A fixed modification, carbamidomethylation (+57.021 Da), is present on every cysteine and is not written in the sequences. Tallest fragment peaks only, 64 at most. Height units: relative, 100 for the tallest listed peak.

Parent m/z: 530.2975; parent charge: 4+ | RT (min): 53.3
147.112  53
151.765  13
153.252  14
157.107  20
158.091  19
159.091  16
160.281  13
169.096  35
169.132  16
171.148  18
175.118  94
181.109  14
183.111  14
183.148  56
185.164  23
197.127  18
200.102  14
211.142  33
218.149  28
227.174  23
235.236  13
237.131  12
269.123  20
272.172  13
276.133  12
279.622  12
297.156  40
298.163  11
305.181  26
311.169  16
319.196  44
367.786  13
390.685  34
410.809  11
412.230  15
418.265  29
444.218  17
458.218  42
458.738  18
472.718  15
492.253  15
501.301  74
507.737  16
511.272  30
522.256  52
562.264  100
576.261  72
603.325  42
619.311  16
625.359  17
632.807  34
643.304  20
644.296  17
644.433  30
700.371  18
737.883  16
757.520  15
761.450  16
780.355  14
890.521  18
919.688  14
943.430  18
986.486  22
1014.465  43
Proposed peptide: VREEEHYAHLPLIIVTAK (near certain, 99%)
PTMs: none
Formula: C97H156N26O27
Precursor mass error: -1.1 ppm
Share of listed intensity explained: 29%
Bond coverage: 12 of 17
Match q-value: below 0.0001
Ions assigned:
  147.112 y1
  218.149 y2
  319.196 y3
  418.265 y4
  644.433 y6
  757.520 y7
  643.304 b5
  780.355 b6
  390.685 b6²⁺
  943.430 b7
  1014.465 b8
  507.737 b8²⁺
  576.261 b9²⁺
  632.807 b10²⁺
  737.883 b12²⁺
  492.253 b12³⁺

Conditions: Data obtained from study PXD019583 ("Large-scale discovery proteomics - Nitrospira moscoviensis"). The biological material was derived from Nitrospira moscoviensis. Sample conditions: run type: fraction series; strain: M-1; genome: NZ_CP011801.1; material: cells; medium: NOB mineral salts medium with nitrite; setting: membrane bioreactor, steady state; extract: soluble protein fraction, high pH reversed-phase fractionated; fraction: high pH fraction 6. Protease used: trypsin. Note that the instrument was Q Exactive.